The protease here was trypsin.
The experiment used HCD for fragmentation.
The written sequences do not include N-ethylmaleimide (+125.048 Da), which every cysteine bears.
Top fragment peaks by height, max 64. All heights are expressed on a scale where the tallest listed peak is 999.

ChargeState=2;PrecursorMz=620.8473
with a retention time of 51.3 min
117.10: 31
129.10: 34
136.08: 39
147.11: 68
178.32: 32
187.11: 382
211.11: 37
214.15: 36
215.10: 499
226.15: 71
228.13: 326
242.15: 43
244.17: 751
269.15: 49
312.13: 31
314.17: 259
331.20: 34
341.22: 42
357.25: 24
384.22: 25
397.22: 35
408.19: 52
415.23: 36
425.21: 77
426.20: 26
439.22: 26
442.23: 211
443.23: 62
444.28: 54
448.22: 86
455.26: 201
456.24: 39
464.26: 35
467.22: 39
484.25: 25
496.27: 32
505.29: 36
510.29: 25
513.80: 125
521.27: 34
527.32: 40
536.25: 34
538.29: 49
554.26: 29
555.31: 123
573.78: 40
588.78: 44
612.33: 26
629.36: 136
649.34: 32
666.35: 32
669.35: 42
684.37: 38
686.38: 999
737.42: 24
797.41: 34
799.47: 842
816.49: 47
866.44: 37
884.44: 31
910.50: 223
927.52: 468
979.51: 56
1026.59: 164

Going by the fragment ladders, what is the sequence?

A neutral mass of 1239.680 Da follows from the precursor at m/z 620.8473 with charge 2+.

y ladder from the C-terminus, baseline water + proton = 19.018:
y1 147.11: +128.09 = K
y2 244.17: +97.06 = P
y3 357.25: +113.08 = L/I
y4 444.28: +87.03 = S
y6 629.36: +185.08 = tentatively A + N, or G + Q, order unknown
y7 686.38: +57.02 = G
y8 799.47: +113.09 = L/I
y9 927.52: +128.05 = Q
y10 1026.59: +99.07 = V
Taking the last y ion from MH+ leaves 214.10 = tentatively D + V, order unknown

From a start of one proton (1.007), the b ions read from the N-terminal end:
b2 215.10: +214.09 = tentatively D + V, order unknown
b3 314.17: +99.07 = V
b4 442.23: +128.06 = Q
b5 555.31: +113.08 = L/I
b6 612.33: +57.02 = G
b7 669.35: +57.02 = G
b8 797.41: +128.06 = Q
b9 884.44: +87.03 = S
Between the last b ion and the whole peptide (MH+ - H2O): 338.24 = a gap, left open

From these steps alone: [214.09 Da]VQLGGQSLPK. Read L as L or I.

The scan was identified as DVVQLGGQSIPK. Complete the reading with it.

DV weighs 214.095, for the gap of 214.09.
The peptide's calculated mass is 1239.682 Da.

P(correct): 99%
Assigned peaks: [(147.11, "y1 +K"), (244.17, "y2 +P"), (357.25, "y3 +I"), (444.28, "y4 +S"), (629.36, "y6 +GQ"), (686.38, "y7 +G"), (799.47, "y8 +L"), (927.52, "y9 +Q"), (464.26, "y9^2"), (1026.59, "y10 +V"), (513.80, "y10^2"), (215.10, "b2 +DV"), (314.17, "b3 +V"), (442.23, "b4 +Q"), (555.31, "b5 +L"), (612.33, "b6 +G"), (669.35, "b7 +G"), (797.41, "b8 +Q"), (884.44, "b9 +S"), (129.10, "y1-H2O"), (226.15, "y2-H2O"), (910.50, "y9-NH3"), (455.26, "y9-H2O^2"), (505.29, "y10-NH3^2"), (538.29, "b5-NH3"), (866.44, "b9-H2O"), (979.51, "b10-H2O"), (187.11, "a2"), (527.32, "a5"), (214.15, "internal QL-CO"), (228.13, "internal VQ"), (242.15, "internal QL"), (341.22, "internal VQL")]